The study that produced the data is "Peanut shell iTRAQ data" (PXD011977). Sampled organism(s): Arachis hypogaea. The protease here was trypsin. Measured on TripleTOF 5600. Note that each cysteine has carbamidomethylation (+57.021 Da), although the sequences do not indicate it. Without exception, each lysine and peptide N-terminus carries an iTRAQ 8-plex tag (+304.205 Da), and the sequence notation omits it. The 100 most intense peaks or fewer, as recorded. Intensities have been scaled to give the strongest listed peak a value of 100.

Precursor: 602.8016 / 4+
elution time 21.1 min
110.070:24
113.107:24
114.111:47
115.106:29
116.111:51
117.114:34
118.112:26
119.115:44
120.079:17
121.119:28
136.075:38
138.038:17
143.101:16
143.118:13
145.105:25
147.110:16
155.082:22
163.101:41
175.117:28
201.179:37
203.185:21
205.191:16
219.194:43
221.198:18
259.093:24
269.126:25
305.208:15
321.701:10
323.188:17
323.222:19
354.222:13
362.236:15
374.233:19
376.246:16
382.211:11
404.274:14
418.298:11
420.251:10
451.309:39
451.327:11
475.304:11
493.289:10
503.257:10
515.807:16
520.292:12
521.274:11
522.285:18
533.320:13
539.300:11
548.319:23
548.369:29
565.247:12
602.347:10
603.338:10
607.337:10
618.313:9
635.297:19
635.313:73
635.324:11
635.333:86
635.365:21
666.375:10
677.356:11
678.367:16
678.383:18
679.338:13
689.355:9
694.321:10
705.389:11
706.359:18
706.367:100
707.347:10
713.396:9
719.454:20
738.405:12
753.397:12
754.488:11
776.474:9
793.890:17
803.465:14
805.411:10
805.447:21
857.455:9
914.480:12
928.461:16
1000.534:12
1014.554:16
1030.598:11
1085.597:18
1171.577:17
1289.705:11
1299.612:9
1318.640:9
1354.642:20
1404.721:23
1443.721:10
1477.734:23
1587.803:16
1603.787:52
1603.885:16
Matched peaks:
y1+ 175.117
y3+ 754.488
y5+ 1030.598
y5++ 515.807
y8+ 1404.721
y9++ 738.405
y10+ 1603.787
b2+ 521.274
b3+ 635.333
b4+ 706.367
b5+ 805.447
y10-NH3++ 793.890
y14-NH3++ 1000.534
b2-H2O+ 503.257
b3-NH3+ 618.313
b4-NH3+ 689.355
a2+ 493.289
a3+ 607.337
a4+ 678.367
whole tag 305.208
tag reporter 113.107
tag reporter 114.111
tag reporter 115.106
tag reporter 116.111
tag reporter 117.114
tag reporter 118.112
tag reporter 119.115
tag reporter 121.119
Candidate peptides:
  SENAVQANMEFEFKR (confidence 99%)
Modified residues: only the fixed ones
Precursor error: -26.7 ppm
Intensity explained: 38%
Backbone bonds with an ion: 9 of 14
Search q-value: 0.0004
Protein match: aconitate hydratase (Ahy_B08g093753, A0A444Y6W4)
Protein's organism: Arachis hypogaea